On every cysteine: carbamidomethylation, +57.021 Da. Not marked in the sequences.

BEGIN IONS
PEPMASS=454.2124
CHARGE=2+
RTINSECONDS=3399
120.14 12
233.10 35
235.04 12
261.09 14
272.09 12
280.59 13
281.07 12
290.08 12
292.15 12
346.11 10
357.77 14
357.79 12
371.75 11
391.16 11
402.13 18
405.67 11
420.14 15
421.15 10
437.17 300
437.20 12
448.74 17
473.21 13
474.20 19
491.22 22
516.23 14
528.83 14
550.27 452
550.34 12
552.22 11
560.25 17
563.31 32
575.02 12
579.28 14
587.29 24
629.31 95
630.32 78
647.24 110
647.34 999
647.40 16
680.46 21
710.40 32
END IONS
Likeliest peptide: FLPCENK [low, 55%]
Observed mass: 906.410 Da
Interpreted peaks: a2 at 233.10, y4 at 550.27, b5-H2O or y5-H2O at 629.31, y5 at 647.34

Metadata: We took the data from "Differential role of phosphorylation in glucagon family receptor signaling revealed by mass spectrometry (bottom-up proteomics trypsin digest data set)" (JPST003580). This sample is of Homo sapiens origin. Experimental condition: strain: FreeStyle 293-F; material: cells; treatment: vehicle (DMSO); time: 10 min. Proteolysis: trypsin. Expect fragment mass errors of up to 0.5 m/z.